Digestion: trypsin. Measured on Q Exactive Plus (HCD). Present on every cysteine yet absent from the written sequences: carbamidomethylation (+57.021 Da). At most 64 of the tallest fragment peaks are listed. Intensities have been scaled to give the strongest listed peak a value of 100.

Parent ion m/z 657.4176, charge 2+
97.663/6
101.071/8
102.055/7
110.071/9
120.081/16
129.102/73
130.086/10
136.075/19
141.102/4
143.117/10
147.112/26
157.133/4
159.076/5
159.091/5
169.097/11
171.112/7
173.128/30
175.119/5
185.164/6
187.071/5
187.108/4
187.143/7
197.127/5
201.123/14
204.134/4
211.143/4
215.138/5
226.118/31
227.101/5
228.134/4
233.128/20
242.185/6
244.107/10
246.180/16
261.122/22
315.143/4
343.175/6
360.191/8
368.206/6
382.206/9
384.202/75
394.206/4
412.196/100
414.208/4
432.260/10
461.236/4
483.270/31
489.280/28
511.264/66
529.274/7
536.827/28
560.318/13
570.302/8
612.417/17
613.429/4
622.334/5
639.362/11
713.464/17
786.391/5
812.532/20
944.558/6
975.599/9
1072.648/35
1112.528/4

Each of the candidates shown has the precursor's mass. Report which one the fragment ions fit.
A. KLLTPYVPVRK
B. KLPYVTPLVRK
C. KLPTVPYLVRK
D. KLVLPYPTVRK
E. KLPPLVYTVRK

Candidate B. A count of matched b and y ions gives 4 for A, 8 for B, 5 for C, 4 for D and 5 for E.

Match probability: 0.98
Peak annotations:
mz,ion
129.10,y1-H2O
1072.65,y9
536.83,y9^2
147.11,y1
812.53,y7
136.08,Imm-Y
713.46,y6
612.42,y5
130.09,y1-NH3
975.60,y8
242.19,b2